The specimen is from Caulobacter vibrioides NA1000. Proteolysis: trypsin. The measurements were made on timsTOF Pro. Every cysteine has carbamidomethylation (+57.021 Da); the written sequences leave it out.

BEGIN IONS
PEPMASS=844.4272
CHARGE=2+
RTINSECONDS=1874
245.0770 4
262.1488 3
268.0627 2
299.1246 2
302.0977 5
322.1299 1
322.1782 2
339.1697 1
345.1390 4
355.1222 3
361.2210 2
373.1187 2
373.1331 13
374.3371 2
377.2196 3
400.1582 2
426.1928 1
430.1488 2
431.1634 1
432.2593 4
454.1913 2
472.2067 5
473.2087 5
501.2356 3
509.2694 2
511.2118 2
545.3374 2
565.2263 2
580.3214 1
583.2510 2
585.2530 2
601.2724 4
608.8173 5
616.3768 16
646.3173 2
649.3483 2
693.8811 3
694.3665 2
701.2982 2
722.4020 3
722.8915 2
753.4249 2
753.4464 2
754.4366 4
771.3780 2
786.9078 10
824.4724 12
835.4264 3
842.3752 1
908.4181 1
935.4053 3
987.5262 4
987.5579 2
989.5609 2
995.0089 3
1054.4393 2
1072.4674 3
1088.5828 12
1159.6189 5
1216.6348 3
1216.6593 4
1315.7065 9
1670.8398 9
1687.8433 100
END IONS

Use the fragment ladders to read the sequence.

Charge 2+ and m/z 844.4272 put the neutral mass of the precursor at 1686.840 Da.

The y ions, taken from the C-terminus, build up from water plus a proton (19.018):
y2 262.1488: +243.1310 = maybe D + K, or R + S; order not shown
y3 361.2210: +99.0722 = V
y4 432.2593: +71.0383 = A
y5 545.3374: +113.0781 = L/I
y6 616.3768: +71.0394 = A
y7 753.4464: +137.0696 = H
y8 824.4724: +71.0260 = A
y9 987.5262: +163.0538 = Y
y10 1088.5828: +101.0566 = T
y11 1159.6189: +71.0361 = A
y12 1216.6348: +57.0159 = G
y13 1315.7065: +99.0717 = V
Last y -> MH+ (whole peptide): 372.14 = a mass that would fit W + W

b ladder as read from the N-terminus, with a proton (1.007) as the base:
b2 245.0770: +244.0697 = maybe D + E, or M(+15.99) + P; order not shown
b3 302.0977: +57.0207 = G
b4 373.1331: +71.0354 = A
b5 472.2067: +99.0736 = V
b(n) 701.2982: +229.0915 = maybe Q + T; order not shown
b(n) 935.4053: +234.1071 = maybe A + Y, or F + S, or H + P; order not shown
b(n) 1072.4674: +137.0621 = H

Together the steps give <244.0697>GAVGATYAHALAV<243.1310>, with each open stretch written as its mass. Each L may be isoleucine.

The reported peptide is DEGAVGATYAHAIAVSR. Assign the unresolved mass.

DE accounts for the 244.0697 gap (calc. 244.070).
SR accounts for the 243.1310 gap (calc. 243.133).
Peptide mass: 1686.833 Da (calculated).

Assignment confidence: near certain, 99%
Peak annotations: 1687.8433 (parent+); 616.3768 (y6+); 373.1331 (b4+); 824.4724 (y8+); 1088.5828 (y10+); 786.9078 (y16++); 1315.7065 (y13+); 302.0977 (b3+); 608.8173 (y12++); 1159.6189 (y11+); 472.2067 (b5+); 987.5262 (y9+); 432.2593 (y4+); 345.1390 (a4+); 245.0770 (b2+); 262.1488 (y2+); 935.4053 (b10+); 1216.6348 (y12+); 722.4020 (y15++); 355.1222 (b4-H2O+); 1072.4674 (b11+); 693.8811 (y14++); 835.4264 (parent-H2O++); 545.3374 (y5+); 1054.4393 (b11-H2O+); 753.4464 (y7+); 649.3483 (y13-H2O++); 511.2118 (b6-H2O+); 361.2210 (y3+); 454.1913 (b5-H2O+); 701.2982 (b8+); 580.3214 (y11++)